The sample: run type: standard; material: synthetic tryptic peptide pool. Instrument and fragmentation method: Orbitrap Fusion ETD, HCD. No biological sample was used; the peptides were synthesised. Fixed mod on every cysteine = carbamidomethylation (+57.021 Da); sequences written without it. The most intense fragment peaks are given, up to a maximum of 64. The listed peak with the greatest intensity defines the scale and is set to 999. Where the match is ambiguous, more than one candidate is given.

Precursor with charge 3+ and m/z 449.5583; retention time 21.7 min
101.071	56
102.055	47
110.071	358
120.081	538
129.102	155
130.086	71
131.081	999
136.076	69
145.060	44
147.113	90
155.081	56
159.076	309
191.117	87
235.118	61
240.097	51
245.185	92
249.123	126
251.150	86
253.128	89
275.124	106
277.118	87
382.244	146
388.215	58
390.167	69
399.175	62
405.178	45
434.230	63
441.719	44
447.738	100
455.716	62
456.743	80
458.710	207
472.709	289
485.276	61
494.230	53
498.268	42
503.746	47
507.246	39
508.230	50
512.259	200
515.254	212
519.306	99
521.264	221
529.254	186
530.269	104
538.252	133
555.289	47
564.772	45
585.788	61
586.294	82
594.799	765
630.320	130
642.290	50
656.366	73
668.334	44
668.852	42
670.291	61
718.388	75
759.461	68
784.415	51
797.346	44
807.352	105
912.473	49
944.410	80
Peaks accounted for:
ion	m/z
imm(Q)	101.071
imm(E)	102.055
imm(H)	110.071
imm(F)	120.081
a2	131.081
b2	159.076
y2	245.185
int. FE-CO	249.123
int. HL	251.150
int. HH	275.124
int. FE	277.118
y3	382.244
int. HHL	388.215
int. FEQ	405.178
y7++	456.743
y8-H2O++	512.259
y4	519.306
y8++	521.264
y9-H2O++	585.788
y9-NH3++	586.294
y9++	594.799
y10++	630.320
y5	656.366
y6	784.415
y7	912.473
Peptide: SAFEQQHHHLL (99%)
Precursor error: +0.3 ppm
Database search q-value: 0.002
Neutral mass: 1345.653 Da
Peptide ends: one end was not made by the enzyme